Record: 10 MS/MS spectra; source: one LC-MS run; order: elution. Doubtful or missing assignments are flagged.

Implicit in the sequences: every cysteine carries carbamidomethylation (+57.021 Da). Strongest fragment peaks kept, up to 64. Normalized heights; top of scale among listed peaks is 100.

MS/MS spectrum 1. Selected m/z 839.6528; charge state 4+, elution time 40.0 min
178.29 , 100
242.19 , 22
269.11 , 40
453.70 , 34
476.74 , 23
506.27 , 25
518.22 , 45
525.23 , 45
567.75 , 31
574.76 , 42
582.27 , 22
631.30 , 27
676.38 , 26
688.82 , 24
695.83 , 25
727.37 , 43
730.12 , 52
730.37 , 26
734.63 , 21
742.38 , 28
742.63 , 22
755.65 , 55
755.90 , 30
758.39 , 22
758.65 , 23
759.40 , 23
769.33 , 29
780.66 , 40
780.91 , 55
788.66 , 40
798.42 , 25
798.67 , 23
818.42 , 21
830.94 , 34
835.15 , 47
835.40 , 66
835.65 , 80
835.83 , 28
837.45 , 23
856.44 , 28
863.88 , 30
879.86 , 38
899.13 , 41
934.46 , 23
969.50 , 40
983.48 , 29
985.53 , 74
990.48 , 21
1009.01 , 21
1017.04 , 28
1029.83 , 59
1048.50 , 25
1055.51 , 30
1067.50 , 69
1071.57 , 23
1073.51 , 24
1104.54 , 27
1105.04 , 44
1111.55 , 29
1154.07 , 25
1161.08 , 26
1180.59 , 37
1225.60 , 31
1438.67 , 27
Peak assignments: 269.11: b2 | 453.70: b9²⁺ | 476.74: y7²⁺ | 525.23: b10²⁺ | 574.76: b11²⁺ | 631.30: b12²⁺ | 695.83: b13²⁺ | 769.33: b8 | 835.15: prec-H2O⁴⁺ | 835.40: prec-NH3⁴⁺ | 835.65: prec-NH3⁴⁺ iso1 | 837.45: y6 | 934.46: y7-H2O | 983.48: y17²⁺ | 1029.83: y28³⁺ | 1067.50: y8 | 1073.51: y29³⁺ | 1104.54: y19²⁺ | 1105.04: y19²⁺ iso1 | 1154.07: y20²⁺ | 1180.59: y9 | 1225.60: y21²⁺ | 1438.67: y11
Top candidate: HMTADAAAHE(+14.02)VIEGQASALEELDDEYLKER (very weak, 35%); or something unlisted (moderate, 65%)

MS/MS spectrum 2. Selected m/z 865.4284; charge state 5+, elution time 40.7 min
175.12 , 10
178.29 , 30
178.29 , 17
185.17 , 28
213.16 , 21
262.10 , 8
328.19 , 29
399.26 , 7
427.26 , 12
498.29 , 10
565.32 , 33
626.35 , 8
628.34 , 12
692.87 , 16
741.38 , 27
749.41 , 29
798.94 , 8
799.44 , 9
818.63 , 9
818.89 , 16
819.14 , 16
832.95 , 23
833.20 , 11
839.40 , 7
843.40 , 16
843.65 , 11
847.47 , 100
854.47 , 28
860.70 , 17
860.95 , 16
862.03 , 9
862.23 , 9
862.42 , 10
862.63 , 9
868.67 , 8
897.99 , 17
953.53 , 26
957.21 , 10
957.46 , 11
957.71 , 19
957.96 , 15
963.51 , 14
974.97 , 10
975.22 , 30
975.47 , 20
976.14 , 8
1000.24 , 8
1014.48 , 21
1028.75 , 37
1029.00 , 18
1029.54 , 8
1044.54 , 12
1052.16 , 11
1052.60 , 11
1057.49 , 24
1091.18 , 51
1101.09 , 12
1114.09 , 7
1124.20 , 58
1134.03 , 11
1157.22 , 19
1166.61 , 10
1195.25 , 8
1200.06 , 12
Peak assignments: 175.12: y1 | 185.17: a2 | 213.16: b2 | 328.19: b3 | 399.26: a4 | 427.26: b4 | 498.29: b5 | 565.32: y15³⁺ | 626.35: b6 | 628.34: y11²⁺ | 692.87: y12²⁺ | 741.38: b7 | 749.41: y13²⁺ | 798.94: y14²⁺ | 799.44: y6 | 847.47: y15²⁺ | 854.47: b8 | 862.03: prec-NH3⁵⁺ | 862.23: prec-NH3⁵⁺ iso1 | 862.42: prec-NH3⁵⁺ iso2 | 862.63: prec-NH3⁵⁺ iso3 | 897.99: y16²⁺ | 953.53: b9 | 963.51: y17²⁺ | 976.14: y26³⁺ | 1014.48: y27³⁺ | 1052.60: b10 | 1057.49: y28³⁺ | 1091.18: y29³⁺ | 1114.09: y20²⁺ | 1124.20: y30³⁺ | 1134.03: b21²⁺ | 1157.22: y31³⁺
Top candidate: LVDVAQDLVVTEDDCGTHEGIMMTPVIEGGDVKE(+14.02)PLRDR (weak, 45%); or LVDVAQDLVVTEDDCGTHEGIMMTPVIEGGDVKEPLR(+14.02)DR (very weak, 20%); or LVDVAQDLVVTEDDCGTHEGIMMTPVIEGGDVKEPLRD(+14.02)R (very weak, 20%); or something unlisted (very weak, 15%)
These differ only in where the modification sits.

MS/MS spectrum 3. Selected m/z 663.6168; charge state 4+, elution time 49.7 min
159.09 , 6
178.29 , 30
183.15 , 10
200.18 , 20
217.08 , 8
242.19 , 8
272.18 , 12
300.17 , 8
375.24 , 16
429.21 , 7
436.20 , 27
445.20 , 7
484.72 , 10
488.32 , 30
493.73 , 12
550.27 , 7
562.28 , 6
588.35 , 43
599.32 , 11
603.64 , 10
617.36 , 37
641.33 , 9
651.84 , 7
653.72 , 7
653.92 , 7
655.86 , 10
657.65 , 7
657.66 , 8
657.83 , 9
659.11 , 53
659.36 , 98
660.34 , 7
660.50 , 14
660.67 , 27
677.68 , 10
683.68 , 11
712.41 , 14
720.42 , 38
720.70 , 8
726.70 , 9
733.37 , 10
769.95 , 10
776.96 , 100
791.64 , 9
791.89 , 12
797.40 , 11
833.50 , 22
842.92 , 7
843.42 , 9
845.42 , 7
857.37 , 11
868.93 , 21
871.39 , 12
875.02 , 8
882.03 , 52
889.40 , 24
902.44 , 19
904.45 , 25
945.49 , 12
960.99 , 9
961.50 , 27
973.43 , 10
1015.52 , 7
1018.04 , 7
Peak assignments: none made
Top candidate: no peptide assigned

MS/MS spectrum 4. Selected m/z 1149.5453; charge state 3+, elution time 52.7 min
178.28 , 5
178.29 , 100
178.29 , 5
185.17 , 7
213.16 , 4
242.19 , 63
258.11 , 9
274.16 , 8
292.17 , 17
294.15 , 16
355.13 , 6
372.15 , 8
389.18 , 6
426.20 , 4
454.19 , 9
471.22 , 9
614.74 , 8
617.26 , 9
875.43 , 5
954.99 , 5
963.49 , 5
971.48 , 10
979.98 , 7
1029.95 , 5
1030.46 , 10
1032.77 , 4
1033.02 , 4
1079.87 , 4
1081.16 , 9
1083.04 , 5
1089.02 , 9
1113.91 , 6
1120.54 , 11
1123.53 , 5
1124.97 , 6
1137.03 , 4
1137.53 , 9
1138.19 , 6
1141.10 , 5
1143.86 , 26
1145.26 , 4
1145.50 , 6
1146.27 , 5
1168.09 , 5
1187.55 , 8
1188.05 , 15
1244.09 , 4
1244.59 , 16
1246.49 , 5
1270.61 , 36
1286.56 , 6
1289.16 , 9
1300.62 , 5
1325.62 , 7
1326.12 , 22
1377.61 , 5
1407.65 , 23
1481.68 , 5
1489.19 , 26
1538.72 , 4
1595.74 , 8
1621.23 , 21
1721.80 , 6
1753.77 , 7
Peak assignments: 258.11: b2 | 355.13: b3-NH3 | 372.15: b3 | 426.20: int(VYY) | 454.19: b4-NH3 | 471.22: b4 | 617.26: b5-NH3 | 971.48: y9 | 1029.95: y18²⁺ | 1030.46: y18²⁺ iso1 | 1137.03: y20²⁺ | 1137.53: b18²⁺ | 1143.86: prec-NH3³⁺ | 1187.55: y21²⁺ | 1188.05: y21²⁺ iso1 | 1244.09: y22²⁺ | 1270.61: y12 | 1325.62: y23²⁺ | 1326.12: y23²⁺ iso1 | 1538.72: y14
Top candidate: QENVYYYITTLNENYHMPAMPE(+14.02)GAEEGIR (very weak, 10%); or QENVYYYITTLNENYHMPAMPEGAE(+14.02)EGIR (very weak, 10%); or QENVYYYITTLNENYHMPAMPEGAEE(+14.02)GIR (very weak, 10%); or something unlisted (moderate, 70%)
These differ only in where the modification sits.

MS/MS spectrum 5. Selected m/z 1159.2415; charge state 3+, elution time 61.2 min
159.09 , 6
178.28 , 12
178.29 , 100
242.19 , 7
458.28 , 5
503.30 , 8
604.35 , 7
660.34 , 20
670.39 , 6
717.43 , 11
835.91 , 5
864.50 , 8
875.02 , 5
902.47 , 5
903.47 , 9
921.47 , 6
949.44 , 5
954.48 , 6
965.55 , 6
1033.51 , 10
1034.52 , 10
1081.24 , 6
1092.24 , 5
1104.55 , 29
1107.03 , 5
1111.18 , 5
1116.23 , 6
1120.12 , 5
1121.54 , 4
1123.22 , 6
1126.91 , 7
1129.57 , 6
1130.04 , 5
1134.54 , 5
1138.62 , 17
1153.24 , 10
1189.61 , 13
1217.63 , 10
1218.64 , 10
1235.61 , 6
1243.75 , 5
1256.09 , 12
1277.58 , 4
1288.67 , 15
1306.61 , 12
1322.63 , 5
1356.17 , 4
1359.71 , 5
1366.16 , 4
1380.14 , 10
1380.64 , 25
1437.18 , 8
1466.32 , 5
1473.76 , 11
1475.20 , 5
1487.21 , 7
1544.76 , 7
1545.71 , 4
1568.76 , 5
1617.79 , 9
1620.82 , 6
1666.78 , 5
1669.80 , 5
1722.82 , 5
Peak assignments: 159.09: imm(W) | 503.30: b4 | 604.35: b5 | 660.34: y5 | 717.43: b6 | 864.50: b7 | 902.47: y7 | 954.48: y16²⁺ | 965.55: b8 | 1033.51: y8 | 1034.52: y8 iso1 | 1104.55: y9 | 1130.04: b20²⁺ | 1153.24: prec-H2O³⁺ | 1217.63: y10 | 1218.64: y10 iso1 | 1256.09: y22²⁺ | 1288.67: y11 | 1306.61: y23²⁺ | 1359.71: y12 | 1380.14: y24²⁺ | 1380.64: y24²⁺ iso1 | 1473.76: y13 | 1487.21: y26²⁺ | 1568.76: b14 | 1620.82: y14 | 1669.80: b15
Top candidate: KNFITLFTGNETSDTWFNAAIAMNKPWSE(+14.02)K (strong, 85%); or something unlisted (very weak, 15%)

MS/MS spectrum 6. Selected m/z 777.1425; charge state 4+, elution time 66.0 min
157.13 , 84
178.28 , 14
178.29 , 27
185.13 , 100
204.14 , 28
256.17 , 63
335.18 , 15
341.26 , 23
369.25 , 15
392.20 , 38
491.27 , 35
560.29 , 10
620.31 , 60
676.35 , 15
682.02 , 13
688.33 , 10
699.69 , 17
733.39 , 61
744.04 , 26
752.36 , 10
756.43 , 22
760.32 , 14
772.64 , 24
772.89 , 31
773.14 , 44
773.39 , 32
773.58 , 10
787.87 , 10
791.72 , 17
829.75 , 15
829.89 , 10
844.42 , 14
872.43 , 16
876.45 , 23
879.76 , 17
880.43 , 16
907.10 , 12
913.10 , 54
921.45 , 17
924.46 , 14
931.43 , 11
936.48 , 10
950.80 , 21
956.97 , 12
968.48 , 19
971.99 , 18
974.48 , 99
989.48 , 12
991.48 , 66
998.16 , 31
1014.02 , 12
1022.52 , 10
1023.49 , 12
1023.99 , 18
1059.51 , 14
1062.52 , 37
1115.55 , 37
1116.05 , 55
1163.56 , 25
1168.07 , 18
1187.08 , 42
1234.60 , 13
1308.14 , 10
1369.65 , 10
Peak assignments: 157.13: a2 | 185.13: b2 | 204.14: y2 | 256.17: b3 | 335.18: y3 | 341.26: a4 | 369.25: b4 | 392.20: y4 | 491.27: y5 | 620.31: y6 | 682.02: b19³⁺ | 733.39: y7 | 744.04: b21³⁺ | 772.64: prec-H2O⁴⁺ | 772.89: prec-NH3⁴⁺ | 773.14: prec-NH3⁴⁺ iso1 | 773.39: prec-NH3⁴⁺ iso2 | 791.72: b22³⁺ | 876.45: y8 | 913.10: y25³⁺ | 924.46: b26³⁺ | 936.48: b17²⁺ | 950.80: y26³⁺ | 971.99: b18²⁺ | 974.48: y27³⁺ | 991.48: y9 | 998.16: y28³⁺ | 1022.52: b19²⁺ | 1062.52: y10 | 1115.55: b21²⁺ | 1116.05: b21²⁺ iso1 | 1163.56: y11 | 1168.07: y22²⁺ | 1187.08: b22²⁺ | 1234.60: y12 | 1308.14: b24²⁺
Top candidate: LAAITDWTAENVHHAIQATADE(+14.02)LEVGMGK (strong, 90%)

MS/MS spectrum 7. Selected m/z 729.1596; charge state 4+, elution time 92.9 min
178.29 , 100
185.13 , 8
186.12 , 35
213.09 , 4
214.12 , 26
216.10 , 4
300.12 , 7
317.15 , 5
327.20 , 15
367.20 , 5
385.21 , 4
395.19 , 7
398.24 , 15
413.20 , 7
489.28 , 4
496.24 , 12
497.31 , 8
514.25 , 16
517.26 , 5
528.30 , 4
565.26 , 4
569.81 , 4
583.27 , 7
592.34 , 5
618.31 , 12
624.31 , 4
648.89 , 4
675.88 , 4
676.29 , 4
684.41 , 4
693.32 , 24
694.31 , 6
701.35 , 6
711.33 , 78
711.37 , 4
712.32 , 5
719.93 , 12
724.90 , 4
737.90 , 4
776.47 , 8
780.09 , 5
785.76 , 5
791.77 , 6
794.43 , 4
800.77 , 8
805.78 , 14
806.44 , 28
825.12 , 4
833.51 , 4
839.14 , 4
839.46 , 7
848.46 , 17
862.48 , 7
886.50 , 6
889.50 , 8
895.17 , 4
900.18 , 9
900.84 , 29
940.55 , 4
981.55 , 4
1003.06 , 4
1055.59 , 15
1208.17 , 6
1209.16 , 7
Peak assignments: 186.12: a2 | 214.12: b2 | 317.15: int(TSQ) | 327.20: b3 | 398.24: b4 | 489.28: y5 | 497.31: b5 | 528.30: y10²⁺ | 592.34: y11²⁺ | 648.89: y12²⁺ | 675.88: y26⁴⁺ | 684.41: y13²⁺ | 719.93: y14²⁺ | 724.90: prec-NH3⁴⁺ | 776.47: y15²⁺ | 806.44: y23³⁺ | 839.46: y24³⁺ | 900.84: y26³⁺ | 940.55: y18²⁺ | 1055.59: y10 | 1209.16: y23²⁺
Top candidate: NVIAVPDSLTSQLLAALKPLIDQGGLSR with an aluminium ion in place of three protons (+23.958 Da) (unlocalised) (weak, 40%); or something unlisted (weak, 60%)

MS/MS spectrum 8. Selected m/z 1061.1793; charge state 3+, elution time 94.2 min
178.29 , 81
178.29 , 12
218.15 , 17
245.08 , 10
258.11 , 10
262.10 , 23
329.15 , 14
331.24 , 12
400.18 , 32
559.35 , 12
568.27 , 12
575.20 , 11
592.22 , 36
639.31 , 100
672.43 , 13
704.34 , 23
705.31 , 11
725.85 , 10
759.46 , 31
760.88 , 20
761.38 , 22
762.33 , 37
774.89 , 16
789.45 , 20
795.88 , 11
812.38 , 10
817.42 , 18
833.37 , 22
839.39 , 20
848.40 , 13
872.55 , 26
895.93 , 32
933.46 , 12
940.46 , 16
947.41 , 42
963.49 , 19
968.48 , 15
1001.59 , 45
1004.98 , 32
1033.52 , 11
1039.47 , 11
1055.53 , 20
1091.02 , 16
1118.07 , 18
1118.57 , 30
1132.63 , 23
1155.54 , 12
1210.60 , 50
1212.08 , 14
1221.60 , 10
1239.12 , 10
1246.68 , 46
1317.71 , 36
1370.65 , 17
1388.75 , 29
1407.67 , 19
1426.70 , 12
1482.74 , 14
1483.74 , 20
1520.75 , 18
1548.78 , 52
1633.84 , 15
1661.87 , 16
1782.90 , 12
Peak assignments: none made
Top candidate: not identified

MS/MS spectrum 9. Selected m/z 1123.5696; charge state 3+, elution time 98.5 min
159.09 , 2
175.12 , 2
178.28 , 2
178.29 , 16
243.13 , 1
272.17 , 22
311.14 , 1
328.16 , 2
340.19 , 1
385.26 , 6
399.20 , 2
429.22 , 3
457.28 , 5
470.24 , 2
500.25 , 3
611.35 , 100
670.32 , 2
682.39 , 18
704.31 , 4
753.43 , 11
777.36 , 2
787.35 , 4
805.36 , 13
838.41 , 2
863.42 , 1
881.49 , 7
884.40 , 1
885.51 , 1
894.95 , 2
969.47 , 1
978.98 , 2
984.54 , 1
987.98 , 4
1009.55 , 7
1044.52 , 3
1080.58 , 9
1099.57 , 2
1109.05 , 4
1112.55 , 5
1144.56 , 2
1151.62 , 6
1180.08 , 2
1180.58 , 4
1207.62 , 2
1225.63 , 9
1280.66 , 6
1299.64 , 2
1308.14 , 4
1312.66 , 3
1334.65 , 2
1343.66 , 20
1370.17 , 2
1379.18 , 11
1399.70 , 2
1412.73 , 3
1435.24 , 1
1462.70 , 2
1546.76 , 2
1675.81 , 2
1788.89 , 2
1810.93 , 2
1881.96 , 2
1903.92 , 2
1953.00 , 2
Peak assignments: 159.09: imm(W) | 175.12: y1 | 243.13: b2 | 272.17: y2 | 328.16: int(AQQ) | 340.19: int(PEL) | 385.26: y3 | 399.20: int(AAQQ) | 429.22: b3 | 500.25: b4 | 611.35: y5 | 682.39: y6 | 704.31: b6 | 753.43: y7 | 777.36: a7 | 787.35: b7-H2O | 805.36: b7 | 838.41: b8-CH4SO | 881.49: y8 | 884.40: b8-H2O | 1009.55: y9 | 1080.58: y10 | 1112.55: b10 | 1151.62: y11 | 1207.62: b11-H2O | 1225.63: b11 | 1280.66: y12 | 1312.66: b12 | 1399.70: b13 | 1546.76: b14 | 1675.81: b15 | 1788.89: b16 | 1903.92: b17
Top candidate: ELWAGM(+15.99)TPPLLSSFEIDALEAAQQAAPELPR as its M+1 isotope (very strong, 99%)

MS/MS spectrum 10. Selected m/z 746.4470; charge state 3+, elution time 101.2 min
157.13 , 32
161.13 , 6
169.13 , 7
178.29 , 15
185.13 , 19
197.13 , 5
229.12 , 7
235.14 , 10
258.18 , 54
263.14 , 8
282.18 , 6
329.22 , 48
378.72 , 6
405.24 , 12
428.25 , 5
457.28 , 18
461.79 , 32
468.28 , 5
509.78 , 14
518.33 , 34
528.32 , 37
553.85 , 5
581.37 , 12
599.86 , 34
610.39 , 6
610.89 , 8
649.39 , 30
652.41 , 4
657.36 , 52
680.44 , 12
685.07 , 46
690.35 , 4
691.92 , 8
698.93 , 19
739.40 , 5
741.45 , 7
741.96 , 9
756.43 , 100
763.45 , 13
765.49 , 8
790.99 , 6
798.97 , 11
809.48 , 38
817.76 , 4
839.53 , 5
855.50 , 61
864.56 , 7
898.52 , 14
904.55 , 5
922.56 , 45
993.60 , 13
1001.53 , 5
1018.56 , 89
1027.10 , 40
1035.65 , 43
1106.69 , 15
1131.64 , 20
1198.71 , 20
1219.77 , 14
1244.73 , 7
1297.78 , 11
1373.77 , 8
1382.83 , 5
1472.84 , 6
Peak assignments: none made
Top candidate: not identified

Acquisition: The biological source of the sample is Escherichia coli. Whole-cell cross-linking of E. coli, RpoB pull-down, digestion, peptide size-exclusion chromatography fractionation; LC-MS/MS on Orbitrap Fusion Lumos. The digest was prepared with trypsin. Data were collected with HCD fragmentation on Orbitrap Fusion Lumos.